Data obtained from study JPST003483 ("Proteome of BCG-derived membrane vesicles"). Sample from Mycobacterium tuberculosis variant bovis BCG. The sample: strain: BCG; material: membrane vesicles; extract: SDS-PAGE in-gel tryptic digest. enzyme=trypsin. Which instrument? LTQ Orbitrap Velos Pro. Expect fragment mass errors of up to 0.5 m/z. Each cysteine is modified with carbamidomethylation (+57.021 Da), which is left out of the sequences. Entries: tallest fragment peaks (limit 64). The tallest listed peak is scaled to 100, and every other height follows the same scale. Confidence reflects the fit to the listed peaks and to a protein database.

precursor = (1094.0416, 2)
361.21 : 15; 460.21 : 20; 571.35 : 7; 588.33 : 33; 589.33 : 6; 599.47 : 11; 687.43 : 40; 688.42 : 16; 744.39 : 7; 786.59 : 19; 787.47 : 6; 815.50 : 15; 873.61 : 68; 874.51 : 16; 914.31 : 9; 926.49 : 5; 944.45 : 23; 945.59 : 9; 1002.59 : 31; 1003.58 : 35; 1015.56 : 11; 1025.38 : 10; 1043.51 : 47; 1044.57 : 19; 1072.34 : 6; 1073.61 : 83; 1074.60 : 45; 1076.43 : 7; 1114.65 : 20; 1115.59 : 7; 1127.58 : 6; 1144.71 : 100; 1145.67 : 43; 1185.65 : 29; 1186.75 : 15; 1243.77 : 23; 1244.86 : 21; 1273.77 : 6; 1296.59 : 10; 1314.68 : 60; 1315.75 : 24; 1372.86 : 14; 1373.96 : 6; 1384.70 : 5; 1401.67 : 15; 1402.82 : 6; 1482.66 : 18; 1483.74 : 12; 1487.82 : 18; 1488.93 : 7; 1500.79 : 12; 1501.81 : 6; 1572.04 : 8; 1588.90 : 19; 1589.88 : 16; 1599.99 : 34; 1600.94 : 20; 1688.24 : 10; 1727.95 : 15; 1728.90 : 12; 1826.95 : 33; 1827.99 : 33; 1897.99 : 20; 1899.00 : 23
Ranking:
  AEVAEVTDEVAAESVVQVADR, 0.99
PTMs: none
Chemical formula: C91H151N25O37
Calculated monoisotopic mass: 2186.0703 Da
Matched intensity: 92%
Bond coverage: 14 of 20
Organism: Mycobacterium tuberculosis
Residues the ladder does not order: A1-V6, D20-R21
Ions assigned: 361.21 is y3, 460.21 is y4, 588.33 is y5, 589.33 is y5 M+1, 599.47 is b6, 687.43 is y6, 688.42 is y6 M+1, 744.39 is y14(2+), 786.59 is y7, 815.50 is b8, 873.61 is y8, 874.51 is y8 M+1, 926.49 is b9-18, 944.45 is b9, 945.59 is b9 M+1, 1002.59 is y9, 1015.56 is a10, 1043.51 is b10, 1044.57 is b10 M+1, 1073.61 is y10, 1074.60 is y10 M+1, 1114.65 is b11, 1115.59 is b11 M+1, 1127.58 is y11-17, 1144.71 is y11, 1145.67 is y11 M+1, 1185.65 is b12, 1186.75 is b12 M+1, 1243.77 is y12, 1244.86 is y12 M+1, 1296.59 is b13-18, 1314.68 is b13, 1315.75 is b13 M+1, 1372.86 is y13, 1373.96 is y13 M+1, 1384.70 is b14-17, 1401.67 is b14, 1402.82 is b14 M+1, 1482.66 is b15-18, 1483.74 is b15-18 M+1, 1487.82 is y14, 1488.93 is y14 M+1, 1500.79 is b15, 1501.81 is b15 M+1, 1588.90 is y15, 1589.88 is y15 M+1, 1599.99 is b16, 1600.94 is b16 M+1, 1727.95 is b17, 1728.90 is b17 M+1, 1826.95 is b18, 1827.99 is b18 M+1, 1897.99 is b19, 1899.00 is b19 M+1